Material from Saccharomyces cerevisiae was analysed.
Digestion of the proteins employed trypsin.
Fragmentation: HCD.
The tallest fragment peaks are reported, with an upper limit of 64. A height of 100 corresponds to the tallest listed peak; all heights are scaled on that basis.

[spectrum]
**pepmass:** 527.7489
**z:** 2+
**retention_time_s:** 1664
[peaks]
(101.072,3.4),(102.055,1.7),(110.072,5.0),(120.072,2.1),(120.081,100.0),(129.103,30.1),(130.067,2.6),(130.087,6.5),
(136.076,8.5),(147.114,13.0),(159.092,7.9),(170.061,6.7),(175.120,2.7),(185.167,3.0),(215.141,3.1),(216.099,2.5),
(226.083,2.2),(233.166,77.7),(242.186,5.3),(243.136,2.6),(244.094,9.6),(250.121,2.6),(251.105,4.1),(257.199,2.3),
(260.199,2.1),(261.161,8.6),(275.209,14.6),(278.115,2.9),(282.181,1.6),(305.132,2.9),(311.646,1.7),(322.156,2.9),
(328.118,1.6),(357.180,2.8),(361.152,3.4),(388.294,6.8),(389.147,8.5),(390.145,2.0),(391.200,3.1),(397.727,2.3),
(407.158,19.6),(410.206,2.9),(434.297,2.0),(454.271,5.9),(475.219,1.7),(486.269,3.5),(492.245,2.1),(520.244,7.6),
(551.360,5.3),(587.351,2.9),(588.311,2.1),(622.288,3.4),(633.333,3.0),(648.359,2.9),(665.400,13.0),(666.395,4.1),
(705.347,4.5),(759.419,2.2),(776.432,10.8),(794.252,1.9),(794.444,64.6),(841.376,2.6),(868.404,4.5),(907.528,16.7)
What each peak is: 147.114 = y1 +K; 260.199 = y2 +I; 705.347 = y6; 868.404 = y7 +Y; 129.103 = y1-H2O; 130.087 = y1-NH3; 242.186 = y2-H2O; 322.156 = a2; 101.072 = imm(Q); 136.076 = imm(Y); 159.092 = imm(W)
ID: WYDDSQIK (prob. 90%)
Modifications: none
Calculated monoisotopic mass: 1053.4767 Da
Bonds covered: 4 of 7
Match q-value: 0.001
Protein: Altered inheritance of mitochondria protein 46, mitochondrial (AIM46, P38885)
Protein positions: 61-68
Species: Saccharomyces cerevisiae